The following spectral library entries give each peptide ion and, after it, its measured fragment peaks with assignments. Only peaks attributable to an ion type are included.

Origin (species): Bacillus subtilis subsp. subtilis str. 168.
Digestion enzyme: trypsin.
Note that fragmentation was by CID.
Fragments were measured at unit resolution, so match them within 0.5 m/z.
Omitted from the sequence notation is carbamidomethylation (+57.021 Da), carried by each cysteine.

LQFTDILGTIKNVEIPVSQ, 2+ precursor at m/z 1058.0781
430.27 42 y4
431.34 3 y4 isotope
543.34 4 y5
885.49 3 y8
1013.74 7 y9
1014.63 4 y9 isotope
1102.77 4 b10
1227.95 3 y11
1284.90 9 y12
1285.81 3 y12 isotope
1397.96 3 y13
1444.03 4 b13
1573.10 5 b14
1669.16 3 b15-NH3
1686.07 100 b15
1687.10 67 b15 isotope
Reliability: 0.99

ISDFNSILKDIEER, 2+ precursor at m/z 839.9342
304.15 29 y2
546.35 45 y4
547.33 17 y4 isotope
646.36 12 b6-H2O
661.39 53 y5
662.35 23 y5 isotope
682.61 100 y11 2+
760.45 18 b7-NH3
771.47 18 y6-H2O
783.72 49 y13 2+
789.46 57 y6
790.52 28 y6 isotope
831.14 46 prec-H2O 2+
902.51 84 y7
903.58 41 y7 isotope
1015.74 30 y8
1016.67 16 y8 isotope
1102.65 27 y9
1103.69 15 y9 isotope
1133.66 30 b10
1134.75 17 b10 isotope
1216.83 16 y10
1217.76 14 y10 isotope
1375.88 25 b12
1376.80 14 b12 isotope
Reliability: 0.99

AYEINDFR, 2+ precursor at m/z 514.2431
207.09 28 a2
235.07 27 b2
322.20 16 y2
364.12 26 b3
365.17 5 b3 isotope
397.26 12 y6 2+
437.29 10 y3
477.22 20 b4
505.50 32 prec-H2O 2+
551.31 46 y4
552.32 4 y4 isotope
664.43 58 y5
665.50 4 y5 isotope
689.41 3 b6-NH3
706.36 13 b6
775.48 5 y6-H2O
793.47 100 y6
794.53 9 y6 isotope
836.44 3 b7-NH3
Reliability: 0.99